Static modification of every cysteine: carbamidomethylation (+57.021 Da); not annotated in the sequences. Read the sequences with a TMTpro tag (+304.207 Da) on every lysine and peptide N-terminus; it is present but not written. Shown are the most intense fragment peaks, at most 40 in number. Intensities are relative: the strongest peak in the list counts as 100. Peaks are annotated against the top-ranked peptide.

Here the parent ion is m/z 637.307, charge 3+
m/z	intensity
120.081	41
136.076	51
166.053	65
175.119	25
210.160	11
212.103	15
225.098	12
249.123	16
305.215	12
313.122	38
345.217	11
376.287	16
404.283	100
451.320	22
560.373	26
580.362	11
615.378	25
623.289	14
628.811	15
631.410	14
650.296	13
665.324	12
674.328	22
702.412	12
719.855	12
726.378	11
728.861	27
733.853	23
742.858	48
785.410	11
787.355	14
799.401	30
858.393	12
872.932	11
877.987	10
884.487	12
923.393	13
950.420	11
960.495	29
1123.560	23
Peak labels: 166.053 y_1, 313.122 y_2, 650.296 y_5, 787.355 y_6, 950.420 y_7, 404.283 b_1, 615.378 b_3, 702.412 b_4, 960.495 b_6, 1123.560 b_7, 674.328 b_9 2+, 742.858 b_10 2+, 799.401 b_11 2+, 872.932 b_12 2+, 249.123 y_2-CH4SO, 665.324 b_9-H2O 2+, 733.853 b_10-H2O 2+, 376.287 a_1, 212.103 int(PN), 225.098 int(HS), 120.081 imm. F, 136.076 imm. Y, 305.215 intact tag
Top candidate: VPNSEEYHSHLFM[Oxidation]
How sure: near certain
Chemical formula: C79[13C]7H125N19[15N]2O26S | Explained intensity: 71% | Species: Mus musculus | Neutral mass: 1908.899 Da | Cleavage: one end was not made by the enzyme

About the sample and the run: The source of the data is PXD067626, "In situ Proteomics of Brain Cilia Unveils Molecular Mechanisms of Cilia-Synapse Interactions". The sample is from Mus musculus. The sample: extract: streptavidin-enriched biotinylated proteins; fraction: fraction 4. The peptides come from proteins digested with trypsin. The data were collected using HCD fragmentation.